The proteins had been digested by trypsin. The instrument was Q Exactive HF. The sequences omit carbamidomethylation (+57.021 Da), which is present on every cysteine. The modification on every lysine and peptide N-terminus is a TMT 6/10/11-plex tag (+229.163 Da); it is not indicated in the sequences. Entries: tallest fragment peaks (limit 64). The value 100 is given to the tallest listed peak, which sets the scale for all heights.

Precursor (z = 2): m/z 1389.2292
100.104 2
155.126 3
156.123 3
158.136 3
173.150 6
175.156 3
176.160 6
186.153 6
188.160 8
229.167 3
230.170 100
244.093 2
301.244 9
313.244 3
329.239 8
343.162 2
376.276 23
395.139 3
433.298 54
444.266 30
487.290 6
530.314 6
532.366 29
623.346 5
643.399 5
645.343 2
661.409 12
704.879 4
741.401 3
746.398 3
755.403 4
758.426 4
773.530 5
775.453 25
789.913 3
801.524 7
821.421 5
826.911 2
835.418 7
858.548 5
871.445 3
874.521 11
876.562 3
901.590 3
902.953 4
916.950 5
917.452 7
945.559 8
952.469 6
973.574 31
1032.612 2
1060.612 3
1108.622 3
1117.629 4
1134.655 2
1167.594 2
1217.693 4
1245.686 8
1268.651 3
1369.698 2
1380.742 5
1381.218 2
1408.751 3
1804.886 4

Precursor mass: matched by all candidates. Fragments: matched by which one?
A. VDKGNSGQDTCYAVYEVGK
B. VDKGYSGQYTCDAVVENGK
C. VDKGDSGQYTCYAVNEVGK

Answer C: VDKGDSGQYTCYAVNEVGK. The b and y ion matches total 9 for A, 14 for B and 26 for C.

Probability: 0.99
What each peak is: 376.276 is y1; 433.298 is y2; 532.366 is y3; 661.409 is y4; 775.453 is y5; 874.521 is y6; 945.559 is y7; 1108.622 is y8; 1268.651 is y9; 1369.698 is y10; 1804.886 is y14; 1167.594 is y17++; 329.239 is b1; 444.266 is b2; 801.524 is b3; 858.548 is b4; 973.574 is b5; 1060.612 is b6; 1117.629 is b7; 1245.686 is b8; 1408.751 is b9; 704.879 is b9++; 755.403 is b10++; 835.418 is b11++; 916.950 is b12++; 952.469 is b13++; 643.399 is y4-H2O; 758.426 is y5-NH3; 746.398 is b10-H2O++; 826.911 is b11-NH3++; 301.244 is a1; 773.530 is a3; 1032.612 is a6; 1217.693 is a8; 244.093 is internal NE; 343.162 is internal VNE; 395.139 is internal CYA; 530.314 is internal DKG; 645.343 is internal DKGD; 230.170 is whole tag; 917.452 is b12++ isotope